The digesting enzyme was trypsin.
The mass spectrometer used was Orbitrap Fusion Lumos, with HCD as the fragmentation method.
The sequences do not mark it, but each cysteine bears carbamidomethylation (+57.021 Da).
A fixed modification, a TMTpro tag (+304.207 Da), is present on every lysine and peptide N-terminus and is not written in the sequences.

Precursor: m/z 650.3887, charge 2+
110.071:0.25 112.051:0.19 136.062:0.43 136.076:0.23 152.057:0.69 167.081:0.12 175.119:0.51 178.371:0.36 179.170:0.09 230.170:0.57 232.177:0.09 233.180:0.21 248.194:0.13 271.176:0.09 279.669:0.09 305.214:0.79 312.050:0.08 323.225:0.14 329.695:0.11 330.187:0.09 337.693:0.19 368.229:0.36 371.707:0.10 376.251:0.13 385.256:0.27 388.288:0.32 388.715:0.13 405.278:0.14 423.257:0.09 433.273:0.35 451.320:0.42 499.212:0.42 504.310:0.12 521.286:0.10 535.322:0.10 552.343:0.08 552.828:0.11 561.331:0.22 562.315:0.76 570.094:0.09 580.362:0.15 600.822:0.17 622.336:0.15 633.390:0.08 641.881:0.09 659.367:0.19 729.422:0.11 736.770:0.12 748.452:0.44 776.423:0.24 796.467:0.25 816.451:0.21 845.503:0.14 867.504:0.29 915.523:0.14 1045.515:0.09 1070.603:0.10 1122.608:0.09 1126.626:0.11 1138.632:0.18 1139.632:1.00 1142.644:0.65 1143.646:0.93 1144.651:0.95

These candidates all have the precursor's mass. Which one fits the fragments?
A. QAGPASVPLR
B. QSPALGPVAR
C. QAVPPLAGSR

A. For the b and y ions, the match counts are 10 for A, 3 for B and 5 for C.

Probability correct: 0.99
Fragment annotation: y1 = 175.119, y2-NH3 = 271.176, cleaved tag = 305.214, y3-NH3 = 368.229, y3 = 385.256, a1 = 405.278, b1 = 433.273, b2 = 504.310, b3 = 561.331, precursor-NH3++ = 641.881, b5 = 729.422, y8 = 796.467, b6 = 816.451, y9 = 867.504, b7 = 915.523